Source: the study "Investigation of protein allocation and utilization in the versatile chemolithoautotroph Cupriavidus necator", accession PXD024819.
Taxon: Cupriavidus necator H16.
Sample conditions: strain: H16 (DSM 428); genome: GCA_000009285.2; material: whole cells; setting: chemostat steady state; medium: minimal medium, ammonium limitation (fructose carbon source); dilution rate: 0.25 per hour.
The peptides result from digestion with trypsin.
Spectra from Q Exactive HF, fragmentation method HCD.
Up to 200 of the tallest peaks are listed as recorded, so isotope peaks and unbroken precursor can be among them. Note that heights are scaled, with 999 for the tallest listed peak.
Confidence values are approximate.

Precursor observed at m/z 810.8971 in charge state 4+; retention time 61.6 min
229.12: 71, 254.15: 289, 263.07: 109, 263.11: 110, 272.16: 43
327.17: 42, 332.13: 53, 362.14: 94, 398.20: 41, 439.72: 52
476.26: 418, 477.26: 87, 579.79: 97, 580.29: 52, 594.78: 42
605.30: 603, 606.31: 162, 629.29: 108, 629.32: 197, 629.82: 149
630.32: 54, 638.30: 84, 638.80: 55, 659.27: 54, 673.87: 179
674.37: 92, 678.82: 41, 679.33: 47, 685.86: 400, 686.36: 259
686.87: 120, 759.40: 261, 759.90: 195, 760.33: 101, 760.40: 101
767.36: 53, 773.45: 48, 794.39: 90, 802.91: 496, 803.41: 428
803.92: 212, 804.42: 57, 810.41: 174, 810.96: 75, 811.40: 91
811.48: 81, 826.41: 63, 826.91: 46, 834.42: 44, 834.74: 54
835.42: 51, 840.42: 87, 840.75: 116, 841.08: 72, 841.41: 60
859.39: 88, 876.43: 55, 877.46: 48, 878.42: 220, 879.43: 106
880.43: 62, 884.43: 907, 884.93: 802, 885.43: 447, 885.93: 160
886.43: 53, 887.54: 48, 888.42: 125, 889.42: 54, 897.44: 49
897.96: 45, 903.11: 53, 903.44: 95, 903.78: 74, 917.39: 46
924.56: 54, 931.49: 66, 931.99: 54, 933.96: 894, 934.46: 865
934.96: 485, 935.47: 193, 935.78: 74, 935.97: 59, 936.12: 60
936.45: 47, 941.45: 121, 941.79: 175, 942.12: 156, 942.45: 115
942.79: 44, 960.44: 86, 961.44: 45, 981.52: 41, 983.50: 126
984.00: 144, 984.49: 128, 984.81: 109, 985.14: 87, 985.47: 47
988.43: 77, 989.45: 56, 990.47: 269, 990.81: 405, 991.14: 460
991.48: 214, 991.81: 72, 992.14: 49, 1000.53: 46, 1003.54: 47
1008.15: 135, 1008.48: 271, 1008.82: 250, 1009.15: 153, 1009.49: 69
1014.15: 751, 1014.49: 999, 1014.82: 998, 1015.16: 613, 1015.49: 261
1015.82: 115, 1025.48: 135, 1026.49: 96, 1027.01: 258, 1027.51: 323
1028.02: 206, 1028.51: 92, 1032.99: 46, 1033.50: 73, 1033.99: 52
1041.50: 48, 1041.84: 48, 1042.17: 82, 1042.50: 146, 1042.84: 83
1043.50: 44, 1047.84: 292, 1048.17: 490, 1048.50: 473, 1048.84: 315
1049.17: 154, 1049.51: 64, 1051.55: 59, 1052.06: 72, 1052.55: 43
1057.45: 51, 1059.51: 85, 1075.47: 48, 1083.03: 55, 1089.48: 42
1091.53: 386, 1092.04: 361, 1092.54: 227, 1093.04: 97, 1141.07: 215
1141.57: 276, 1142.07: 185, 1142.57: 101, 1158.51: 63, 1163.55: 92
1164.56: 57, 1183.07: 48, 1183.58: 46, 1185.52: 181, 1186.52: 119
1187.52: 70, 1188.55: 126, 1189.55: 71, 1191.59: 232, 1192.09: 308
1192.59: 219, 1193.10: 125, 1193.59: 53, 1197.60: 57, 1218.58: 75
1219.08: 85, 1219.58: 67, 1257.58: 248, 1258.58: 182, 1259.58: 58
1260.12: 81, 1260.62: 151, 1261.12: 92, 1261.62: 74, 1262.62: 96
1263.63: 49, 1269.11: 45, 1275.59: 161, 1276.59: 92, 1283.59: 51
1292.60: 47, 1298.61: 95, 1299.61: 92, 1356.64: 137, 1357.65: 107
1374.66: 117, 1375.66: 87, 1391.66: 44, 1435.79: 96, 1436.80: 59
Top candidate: VTAFDSTHTVESVVM(diox)SFIVNRPADEPGFR [0.90]
Modifications: dioxidation on M15
Monoisotopic mass: 3239.5557 Da
Share of listed intensity explained: 74%
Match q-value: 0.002
Neutral mass: 3239.559 Da
Residues the ladder does not order: S6-T7, V19-R21, P22-D24, P26-R29
Fragment annotation: 229.12 int. VE, 254.15 b3-18, 263.11 int. VM(diox), 272.16 b3, 476.26 y4, 477.26 y4 isotope, 594.78 b11^2, 605.30 y5, 606.31 y5 isotope, 629.29 b12-18^2, 629.32 y11^2, 629.82 y11^2 isotope, 630.32 y11^2 2nd isotope, 638.30 b12^2, 638.80 b12^2 isotope, 678.82 b13-18^2, 679.33 b13-18^2 isotope, 685.86 y12^2, 686.36 y12^2 isotope, 686.87 y12^2 2nd isotope, 759.40 y13^2, 759.90 y13^2 isotope, 760.40 y13^2 2nd isotope, 802.91 y14^2, 803.41 y14^2 isotope, 803.92 y14^2 2nd isotope, 804.42 y14^2 3rd isotope, 840.42 y22^3, 859.39 b8, 884.43 y15^2, 884.93 y15^2 isotope, 885.43 y15^2 2nd isotope, 885.93 y15^2 3rd isotope, 888.42 y8, 889.42 y8 isotope, 903.11 y24^3, 903.44 y24^3 isotope, 903.78 y24^3 2nd isotope, 933.96 y16^2, 934.46 y16^2 isotope, 934.96 y16^2 2nd isotope, 935.47 y16^2 3rd isotope, 941.45 y25^3, 941.79 y25^3 isotope, 942.12 y25^3 2nd isotope, 942.45 y25^3 3rd isotope, 960.44 b9, 961.44 b9 isotope, 983.50 y17^2, 984.00 y17^2 isotope, 990.47 y26^3, 990.81 y26^3 isotope, 991.14 y26^3 2nd isotope, 991.48 y26^3 3rd isotope, 1014.15 y27^3, 1014.49 y27^3 isotope, 1014.82 y27^3 2nd isotope, 1015.16 y27^3 3rd isotope, 1027.01 y18^2, 1027.51 y18^2 isotope, 1028.02 y18^2 2nd isotope, 1028.51 y18^2 3rd isotope, 1041.50 b10-18, 1047.84 y28^3, 1048.17 y28^3 isotope, 1048.50 y28^3 2nd isotope, 1048.84 y28^3 3rd isotope, 1059.51 b10, 1083.03 y19-17^2, 1091.53 y19^2, 1092.04 y19^2 isotope, 1092.54 y19^2 2nd isotope, 1093.04 y19^2 3rd isotope, 1141.07 y20^2, 1141.57 y20^2 isotope, 1142.07 y20^2 2nd isotope, 1142.57 y20^2 3rd isotope, 1183.07 y21-17^2, 1183.58 y21-17^2 isotope, 1188.55 b11, 1189.55 b11 isotope, 1191.59 y21^2, 1192.09 y21^2 isotope, 1192.59 y21^2 2nd isotope, 1193.10 y21^2 3rd isotope, 1257.58 b12-18, 1258.58 b12-18 isotope, 1259.58 b12-18 2nd isotope, 1260.12 y22^2, 1260.62 y22^2 isotope, 1261.12 y22^2 2nd isotope, 1261.62 y22^2 3rd isotope, 1275.59 b12, 1276.59 b12 isotope, 1356.64 b13-18, 1357.65 b13-18 isotope, 1374.66 b13, 1375.66 b13 isotope